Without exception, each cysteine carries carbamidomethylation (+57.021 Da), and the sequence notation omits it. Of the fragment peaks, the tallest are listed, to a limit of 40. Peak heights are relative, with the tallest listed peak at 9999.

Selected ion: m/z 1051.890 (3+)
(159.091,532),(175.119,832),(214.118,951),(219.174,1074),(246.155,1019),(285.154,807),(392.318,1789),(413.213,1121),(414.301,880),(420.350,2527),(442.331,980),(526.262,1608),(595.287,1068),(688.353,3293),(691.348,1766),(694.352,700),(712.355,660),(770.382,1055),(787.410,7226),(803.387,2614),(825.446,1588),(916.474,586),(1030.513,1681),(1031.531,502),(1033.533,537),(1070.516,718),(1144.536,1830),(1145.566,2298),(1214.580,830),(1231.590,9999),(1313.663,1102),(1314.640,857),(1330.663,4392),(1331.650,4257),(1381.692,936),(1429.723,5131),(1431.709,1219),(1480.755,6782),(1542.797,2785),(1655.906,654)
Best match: AAAAQFQVPWLESVLIVVSNNIDEEALAR - confident
Modifications: none | Molecular formula: C142H225N37O44 | Intensity explained: 63% | From protein: Nicotinate phosphoribosyltransferase (NAPRT, Q6XQN6) | Residues: 337-365 | Neutral mass: 3152.648 Da | Stretches of unproven order: F6-V8, P9-V14, S19-N20, D23-L27
Fragment matches:
159.09  imm. W
175.12  y1
214.12  b3
246.16  y2
285.15  b4
413.21  b5
526.26  int PWLE
770.38  b8-NH3
787.41  b8
803.39  y7
916.47  y8
1030.51  y9
1214.58  y11-NH3
1231.59  y11
1330.66  y12
1381.69  b13-H2O
1429.72  y13
1480.76  b14-H2O
1542.80  y14
1655.91  y15

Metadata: Sampled organism(s): Homo sapiens. Experimental condition: material: kidney glomeruli (laser-microdissected, FFPE biopsy); clinical group: membranous nephropathy. Digestion was done with trypsin. Instrument for these spectra: Q Exactive.